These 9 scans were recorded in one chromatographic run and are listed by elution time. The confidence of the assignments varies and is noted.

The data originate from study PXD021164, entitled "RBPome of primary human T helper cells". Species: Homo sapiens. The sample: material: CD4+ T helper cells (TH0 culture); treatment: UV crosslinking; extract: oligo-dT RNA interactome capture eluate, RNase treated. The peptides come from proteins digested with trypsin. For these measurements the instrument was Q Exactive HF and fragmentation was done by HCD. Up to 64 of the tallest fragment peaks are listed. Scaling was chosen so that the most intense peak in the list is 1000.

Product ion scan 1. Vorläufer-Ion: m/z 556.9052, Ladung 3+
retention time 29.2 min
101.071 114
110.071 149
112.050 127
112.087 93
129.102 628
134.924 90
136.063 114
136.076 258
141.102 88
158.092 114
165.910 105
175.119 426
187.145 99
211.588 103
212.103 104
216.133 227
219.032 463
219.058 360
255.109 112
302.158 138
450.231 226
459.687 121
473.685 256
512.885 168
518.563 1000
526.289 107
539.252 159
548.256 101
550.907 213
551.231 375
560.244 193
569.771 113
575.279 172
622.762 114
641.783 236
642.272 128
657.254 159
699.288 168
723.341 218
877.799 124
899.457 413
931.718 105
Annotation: 175.12 = y(1), 539.25 = y(5), 723.34 = y(7), 560.24 = y(10)++, 641.78 = y(11)++, 699.29 = y(12)++, 518.56 = y(13)+++, 473.69 = b(7)++, 158.09 = y(1)-NH3, 255.11 = b(2)-NH3, 657.25 = b(12)-H2O++, 550.91 = p-H2O+++, 551.23 = p-NH3+++, 110.07 = Imm-H, 112.09 = Imm-R-NH3, 136.08 = Imm-Y
Proposed sequence: DRDYSDH[+57.0215]PSGGSYR
Estimated confidence: 0.55
Other candidates: DRDYSD[+57.0215]HPSGGSYR (0.15)
Precursor neutral mass: 1667.694 Da

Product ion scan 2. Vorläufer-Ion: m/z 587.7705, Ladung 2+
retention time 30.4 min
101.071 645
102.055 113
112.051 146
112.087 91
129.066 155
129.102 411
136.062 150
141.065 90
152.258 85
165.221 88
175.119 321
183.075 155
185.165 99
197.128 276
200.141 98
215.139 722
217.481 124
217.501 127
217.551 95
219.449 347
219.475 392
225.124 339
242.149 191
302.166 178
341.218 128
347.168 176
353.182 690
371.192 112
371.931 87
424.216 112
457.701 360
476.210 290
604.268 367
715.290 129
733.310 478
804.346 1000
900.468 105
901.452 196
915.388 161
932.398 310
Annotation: 175.12 = y(1), 347.17 = y(2), 476.21 = y(3), 604.27 = y(4), 733.31 = y(5), 804.35 = y(6), 932.40 = y(7), 371.19 = b(3), 457.70 = y(7)-H2O++, 225.12 = b(2)-H2O, 353.18 = b(3)-H2O, 424.22 = b(4)-H2O, 102.06 = a(1), 215.14 = a(2), 242.15 = int(LQ), 101.07 = Imm-Q, 112.09 = Imm-R-NH3
Proposed sequence: ELQAEQED[+57.0215]R
Estimated confidence: 0.70
Other candidates: none found
Precursor neutral mass: 1173.526 Da

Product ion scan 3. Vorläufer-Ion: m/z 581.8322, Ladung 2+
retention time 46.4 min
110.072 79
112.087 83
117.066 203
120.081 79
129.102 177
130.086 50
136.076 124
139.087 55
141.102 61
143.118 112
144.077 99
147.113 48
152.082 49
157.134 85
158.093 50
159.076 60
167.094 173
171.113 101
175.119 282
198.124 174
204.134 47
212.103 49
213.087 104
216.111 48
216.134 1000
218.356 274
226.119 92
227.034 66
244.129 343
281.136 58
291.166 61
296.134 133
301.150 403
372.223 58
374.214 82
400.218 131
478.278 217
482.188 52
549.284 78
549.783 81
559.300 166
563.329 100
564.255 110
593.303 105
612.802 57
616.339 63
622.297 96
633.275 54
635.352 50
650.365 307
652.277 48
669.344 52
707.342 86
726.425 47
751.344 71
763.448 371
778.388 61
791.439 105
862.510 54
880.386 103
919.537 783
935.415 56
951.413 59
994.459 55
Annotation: 147.11 = y(1), 563.33 = y(4), 650.37 = y(5), 763.45 = y(6), 862.51 = y(7), 919.54 = y(8), 244.13 = b(2), 301.15 = b(3), 400.22 = b(4), 129.10 = y(1)-H2O, 130.09 = y(1)-NH3, 226.12 = b(2)-H2O, 117.07 = a(1), 216.13 = a(2), 372.22 = a(4), 112.09 = Imm-R-NH3, 136.08 = Imm-Y
Proposed sequence: [+57.0215]-SVGVISPYRK
Estimated confidence: 0.70
Other candidates: none found
Precursor neutral mass: 1161.650 Da

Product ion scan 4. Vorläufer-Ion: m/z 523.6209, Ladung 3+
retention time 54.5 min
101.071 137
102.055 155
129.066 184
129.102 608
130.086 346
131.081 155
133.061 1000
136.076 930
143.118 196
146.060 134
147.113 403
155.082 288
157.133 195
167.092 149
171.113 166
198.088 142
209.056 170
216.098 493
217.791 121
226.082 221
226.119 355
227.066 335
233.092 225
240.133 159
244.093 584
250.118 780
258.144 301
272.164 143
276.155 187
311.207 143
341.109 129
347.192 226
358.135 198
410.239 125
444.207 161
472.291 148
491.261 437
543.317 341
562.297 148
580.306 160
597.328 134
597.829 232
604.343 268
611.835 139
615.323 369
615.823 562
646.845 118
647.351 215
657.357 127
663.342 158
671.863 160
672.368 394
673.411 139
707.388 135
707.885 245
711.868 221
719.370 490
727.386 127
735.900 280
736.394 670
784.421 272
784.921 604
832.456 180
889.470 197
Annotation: 147.11 = y(1), 276.16 = y(2), 543.32 = y(5), 272.16 = y(5)++, 672.37 = y(6), 784.42 = b(6), 562.30 = b(9)++, 597.83 = b(10)++, 647.35 = b(11)++, 711.87 = b(12)++, 129.10 = y(1)-H2O, 130.09 = y(1)-NH3, 258.14 = y(2)-H2O, 101.07 = Imm-Q, 102.06 = Imm-E
Proposed sequence: KVIEE[+57.0215]QLEPAVEK
Estimated confidence: 0.35
Other candidates: KVIE[+57.0215]EQLEPAVEK (0.30)
Precursor neutral mass: 1567.841 Da

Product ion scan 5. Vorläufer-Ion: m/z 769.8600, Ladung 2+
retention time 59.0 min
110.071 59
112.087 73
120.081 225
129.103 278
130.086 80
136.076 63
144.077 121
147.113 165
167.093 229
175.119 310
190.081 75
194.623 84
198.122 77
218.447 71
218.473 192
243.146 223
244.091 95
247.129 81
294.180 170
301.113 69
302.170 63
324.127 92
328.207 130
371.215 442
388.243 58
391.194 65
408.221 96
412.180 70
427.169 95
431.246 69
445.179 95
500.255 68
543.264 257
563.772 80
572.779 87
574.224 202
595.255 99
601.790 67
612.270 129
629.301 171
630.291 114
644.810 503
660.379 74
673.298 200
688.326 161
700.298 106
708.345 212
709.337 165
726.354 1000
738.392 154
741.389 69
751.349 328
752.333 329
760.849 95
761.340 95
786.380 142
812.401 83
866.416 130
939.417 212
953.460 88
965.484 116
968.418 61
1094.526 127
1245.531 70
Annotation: none
Proposed sequence: no confident match
Precursor neutral mass: 1537.705 Da

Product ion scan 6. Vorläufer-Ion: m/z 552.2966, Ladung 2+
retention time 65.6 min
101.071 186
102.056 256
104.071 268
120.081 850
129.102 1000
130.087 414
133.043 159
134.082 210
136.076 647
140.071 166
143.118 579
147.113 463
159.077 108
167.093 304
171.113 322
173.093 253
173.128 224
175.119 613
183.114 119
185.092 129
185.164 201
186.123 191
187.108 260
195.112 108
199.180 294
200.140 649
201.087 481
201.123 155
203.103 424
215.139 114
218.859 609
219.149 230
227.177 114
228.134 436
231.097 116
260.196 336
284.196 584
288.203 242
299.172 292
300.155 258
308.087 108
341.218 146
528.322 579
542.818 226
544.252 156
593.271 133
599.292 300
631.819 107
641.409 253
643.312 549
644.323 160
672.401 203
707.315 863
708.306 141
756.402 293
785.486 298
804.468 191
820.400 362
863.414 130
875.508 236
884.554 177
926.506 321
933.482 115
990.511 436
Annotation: 175.12 = y(1), 593.27 = y(4), 707.32 = y(5), 820.40 = y(6), 933.48 = y(7), 990.51 = y(8), 171.11 = b(2), 284.20 = b(3), 756.40 = y(6)-CH4SO, 926.51 = y(8)-CH4SO, 143.12 = a(2), 341.22 = int(LIN)
Proposed sequence: IGLIND[+57.0215]M[+15.9949]VR
Estimated confidence: 0.75
Other candidates: none found
Precursor neutral mass: 1102.579 Da

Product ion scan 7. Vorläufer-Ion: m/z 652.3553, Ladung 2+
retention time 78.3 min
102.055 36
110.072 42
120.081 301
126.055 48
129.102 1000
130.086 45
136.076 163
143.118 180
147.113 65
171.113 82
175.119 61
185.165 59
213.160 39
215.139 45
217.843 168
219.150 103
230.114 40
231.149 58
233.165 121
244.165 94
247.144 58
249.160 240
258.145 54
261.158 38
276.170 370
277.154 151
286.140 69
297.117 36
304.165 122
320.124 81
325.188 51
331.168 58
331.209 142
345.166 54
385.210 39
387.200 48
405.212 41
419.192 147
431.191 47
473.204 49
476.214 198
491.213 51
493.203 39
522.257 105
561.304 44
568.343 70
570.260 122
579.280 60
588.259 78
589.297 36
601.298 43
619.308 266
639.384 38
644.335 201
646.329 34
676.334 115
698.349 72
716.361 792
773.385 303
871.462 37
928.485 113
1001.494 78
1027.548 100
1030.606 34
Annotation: none
Proposed sequence: unassigned
Precursor neutral mass: 1302.696 Da

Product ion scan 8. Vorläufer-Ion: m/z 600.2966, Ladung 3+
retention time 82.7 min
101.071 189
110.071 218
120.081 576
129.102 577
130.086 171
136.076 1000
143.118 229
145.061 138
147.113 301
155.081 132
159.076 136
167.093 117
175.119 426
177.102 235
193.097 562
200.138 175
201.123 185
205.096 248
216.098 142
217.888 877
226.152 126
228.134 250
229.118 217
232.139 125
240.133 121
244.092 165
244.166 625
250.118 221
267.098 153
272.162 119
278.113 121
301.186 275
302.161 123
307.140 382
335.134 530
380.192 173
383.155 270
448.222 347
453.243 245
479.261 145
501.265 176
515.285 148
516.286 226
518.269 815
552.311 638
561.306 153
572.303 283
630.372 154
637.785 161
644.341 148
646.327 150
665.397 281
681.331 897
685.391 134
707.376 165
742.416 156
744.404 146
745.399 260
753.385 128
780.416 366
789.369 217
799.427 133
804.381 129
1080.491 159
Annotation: 175.12 = y(1), 518.27 = y(5), 681.33 = y(6), 335.13 = b(2), 448.22 = b(3), 561.31 = b(4), 804.38 = b(6), 307.14 = a(2), 216.10 = int(GSA), 101.07 = Imm-Q, 136.08 = Imm-Y
Proposed sequence: [+57.0215]-NYILDQTNVYGSAQR
Estimated confidence: 0.65
Other candidates: none found
Precursor neutral mass: 1797.868 Da

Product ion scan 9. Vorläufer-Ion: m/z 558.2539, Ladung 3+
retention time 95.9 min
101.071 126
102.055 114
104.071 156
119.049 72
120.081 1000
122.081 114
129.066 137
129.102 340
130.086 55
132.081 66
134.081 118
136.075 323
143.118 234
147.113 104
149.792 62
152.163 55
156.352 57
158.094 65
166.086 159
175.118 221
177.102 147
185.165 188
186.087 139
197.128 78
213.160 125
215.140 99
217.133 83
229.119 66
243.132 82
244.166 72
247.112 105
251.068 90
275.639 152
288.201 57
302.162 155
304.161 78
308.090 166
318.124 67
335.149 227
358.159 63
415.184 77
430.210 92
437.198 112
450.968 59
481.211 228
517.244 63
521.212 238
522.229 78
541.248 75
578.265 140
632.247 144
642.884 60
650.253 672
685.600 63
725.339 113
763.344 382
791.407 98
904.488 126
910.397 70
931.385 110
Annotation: 175.12 = y(1), 335.15 = y(2), 521.21 = y(3), 650.25 = y(4), 763.34 = y(5), 247.11 = b(2), 481.21 = b(4), 578.27 = b(5), 725.34 = b(6), 910.40 = b(8), 158.09 = y(1)-NH3, 318.12 = y(2)-NH3, 632.25 = y(4)-H2O, 437.20 = y(6)-H2O++, 931.39 = y(7)-NH3, 186.09 = int(GQ), 215.14 = int(IE-CO), 243.13 = int(IE), 430.21 = int(PFGQ), 101.07 = Imm-Q, 102.06 = Imm-E, 120.08 = Imm-F
Proposed sequence: VM[+15.9949]FSPFGQIEE[+57.0215]C[+57.0215]R
Estimated confidence: 0.75
Other candidates: none found
Precursor neutral mass: 1671.740 Da